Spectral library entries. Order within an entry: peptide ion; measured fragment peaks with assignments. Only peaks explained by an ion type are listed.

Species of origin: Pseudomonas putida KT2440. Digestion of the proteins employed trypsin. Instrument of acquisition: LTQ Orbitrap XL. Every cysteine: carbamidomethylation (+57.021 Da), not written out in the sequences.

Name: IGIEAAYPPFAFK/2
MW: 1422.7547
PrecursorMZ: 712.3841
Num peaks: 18
120.081 6 Imm-F
129.102 7 y1-H2O
136.076 17 Imm-Y
143.118 10 a2
147.113 2 y1
171.113 24 b2
215.140 4 internal IE-CO
243.134 9 internal IE
284.197 8 b3
300.156 8 internal GIE
371.193 10 internal GIEA
560.282 4 internal PPFAF
609.342 4 y5
706.390 100 y6
869.455 28 y7
940.488 22 y8
1011.524 22 y9
1140.563 14 y10
Match probability: 0.99